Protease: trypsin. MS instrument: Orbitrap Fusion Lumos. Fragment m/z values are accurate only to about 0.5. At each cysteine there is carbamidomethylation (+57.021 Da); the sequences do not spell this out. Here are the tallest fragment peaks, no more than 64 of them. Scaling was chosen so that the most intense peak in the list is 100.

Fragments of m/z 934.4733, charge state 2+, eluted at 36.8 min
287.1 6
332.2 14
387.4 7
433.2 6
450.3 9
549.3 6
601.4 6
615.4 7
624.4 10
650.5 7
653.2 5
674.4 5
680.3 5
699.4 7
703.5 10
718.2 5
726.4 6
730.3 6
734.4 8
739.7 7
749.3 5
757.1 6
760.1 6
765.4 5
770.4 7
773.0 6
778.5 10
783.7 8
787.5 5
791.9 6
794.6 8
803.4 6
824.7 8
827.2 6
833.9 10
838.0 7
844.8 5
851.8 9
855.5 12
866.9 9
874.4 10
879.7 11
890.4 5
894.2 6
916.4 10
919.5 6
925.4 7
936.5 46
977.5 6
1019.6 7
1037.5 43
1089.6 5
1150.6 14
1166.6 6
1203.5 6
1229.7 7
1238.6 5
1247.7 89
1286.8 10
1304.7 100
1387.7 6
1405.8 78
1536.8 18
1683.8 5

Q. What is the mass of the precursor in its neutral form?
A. Mass (neutral) 1866.932 Da, computed as (m/z − 1.00728) × 2.

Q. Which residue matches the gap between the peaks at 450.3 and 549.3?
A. Difference 99.0, in line with valine (V) (residue mass 99.1).

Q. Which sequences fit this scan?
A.
1. LAFMTGPLTGTQTVMSGR - 0.99

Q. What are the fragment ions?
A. b3 (332.2) | y4-NH3 (433.2) | y4 (450.3) | y5 (549.3) | y12-H2O²⁺ (615.4) | y12²⁺ (624.4) | y6 (650.5) | y14²⁺ (703.5) | y7 (778.5) | a8 (803.4) | y8 (879.7) | y9-NH3 (919.5) | precursor-H2O²⁺ (925.4) | y9 (936.5) | y10-H2O (1019.6) | y10 (1037.5) | y11 (1150.6) | y12-H2O (1229.7) | y12 (1247.7) | y13 (1304.7) | y14-H2O (1387.7) | y14 (1405.8) | y15 (1536.8) | y16 (1683.8)